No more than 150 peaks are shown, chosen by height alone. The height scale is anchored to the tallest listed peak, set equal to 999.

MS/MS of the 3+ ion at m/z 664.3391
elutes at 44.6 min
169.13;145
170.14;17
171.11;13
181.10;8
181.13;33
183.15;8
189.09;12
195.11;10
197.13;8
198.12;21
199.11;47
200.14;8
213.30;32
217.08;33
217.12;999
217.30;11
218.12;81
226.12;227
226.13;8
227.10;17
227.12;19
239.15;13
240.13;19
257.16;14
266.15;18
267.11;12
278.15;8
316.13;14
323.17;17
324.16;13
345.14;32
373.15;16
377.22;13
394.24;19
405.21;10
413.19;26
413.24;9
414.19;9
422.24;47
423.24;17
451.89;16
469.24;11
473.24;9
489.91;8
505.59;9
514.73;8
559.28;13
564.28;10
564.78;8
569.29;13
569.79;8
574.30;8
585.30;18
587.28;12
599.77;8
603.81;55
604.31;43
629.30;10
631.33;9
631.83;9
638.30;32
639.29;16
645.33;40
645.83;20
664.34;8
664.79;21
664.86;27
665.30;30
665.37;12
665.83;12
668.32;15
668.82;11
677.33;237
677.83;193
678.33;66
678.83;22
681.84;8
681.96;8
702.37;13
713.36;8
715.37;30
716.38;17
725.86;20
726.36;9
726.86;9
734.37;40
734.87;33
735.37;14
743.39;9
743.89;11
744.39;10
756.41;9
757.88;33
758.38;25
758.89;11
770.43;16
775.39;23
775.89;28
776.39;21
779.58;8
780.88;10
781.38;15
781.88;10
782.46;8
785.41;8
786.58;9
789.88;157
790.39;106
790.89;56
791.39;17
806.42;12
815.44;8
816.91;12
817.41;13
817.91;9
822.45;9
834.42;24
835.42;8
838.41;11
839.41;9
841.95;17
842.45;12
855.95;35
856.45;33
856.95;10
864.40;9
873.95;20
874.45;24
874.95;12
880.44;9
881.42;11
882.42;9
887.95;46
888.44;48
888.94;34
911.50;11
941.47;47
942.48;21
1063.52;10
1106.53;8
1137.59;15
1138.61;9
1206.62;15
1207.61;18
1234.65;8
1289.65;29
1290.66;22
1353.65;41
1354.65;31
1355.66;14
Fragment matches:
y2: 217.12
y4: 413.24
b2: 217.08
b3: 345.14
b4: 473.24
b6: 587.28
b7: 715.37
b9: 941.47
b12: 1206.62
b12++: 603.81
b13: 1353.65
b13++: 677.33
b14++: 725.86
b15++: 789.88
b16++: 838.41
b17++: 887.95
y2-H2O: 199.11
b11-H2O++: 559.28
b13-CH4SO: 1289.65
b13-H2O++: 668.32
b15-H2O++: 780.88
b15-NH3++: 781.38
a2: 189.09
p+++: 664.34
int. PV-CO: 169.13
int. PP: 195.11
int. PV: 197.13
int. PQ-CO: 198.12
int. PQ: 226.12
int. PE: 227.10
int. QK: 257.16
int. PPA: 266.15
int. PAM(+15.99): 316.13
int. PQP: 323.17
int. PEP: 324.16
int. M(+15.99)PQ: 373.15
int. PPAM(+15.99): 413.19
int. PQPV: 422.24
int. PPAM(+15.99)PQ: 638.30
int. PV-CO iso1: 170.14
y2 iso1: 218.12
int. PQ iso1: 227.12
int. PPAM(+15.99) iso1: 414.19
int. PQPV iso1: 423.24
b12++ iso1: 604.31
b13-H2O++ iso1: 668.82
b13++ iso1: 677.83
b13++ iso2: 678.33
b13++ iso3: 678.83
b7 iso1: 716.38
b14++ iso1: 726.36
b14++ iso2: 726.86
b15-NH3++ iso1: 781.88
b15++ iso1: 790.39
b15++ iso2: 790.89
b15++ iso3: 791.39
b17++ iso1: 888.44
b17++ iso2: 888.94
b9 iso1: 942.48
b12 iso1: 1207.61
b13-CH4SO iso1: 1290.66
b13 iso1: 1354.65
b13 iso2: 1355.66
Top candidate: SEQKGGKPEPPAM(+15.99)PQPVPT - near certain
PTMs: oxidation on M13; Molecular formula: C86H139N23O29S; Backbone bonds with an ion: 12 of 18; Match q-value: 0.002; Precursor neutral mass: 1989.995 Da; Order not shown by the fragments: S1-E2, P8-E9, P10-A12, P18-T19

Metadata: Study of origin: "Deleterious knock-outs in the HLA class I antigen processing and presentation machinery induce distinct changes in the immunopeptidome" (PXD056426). In terms of species, the sample is from Homo sapiens. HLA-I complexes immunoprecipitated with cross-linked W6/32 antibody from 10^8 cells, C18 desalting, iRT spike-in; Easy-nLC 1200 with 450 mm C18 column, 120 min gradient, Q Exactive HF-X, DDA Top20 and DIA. Conditions of this sample: strain: HAP1; material: cultured cells; extract: HLA class I immunopeptides (W6/32 immunoprecipitation). The peptides went into the measurement without being digested by a protease. Note that fragmentation was by HCD.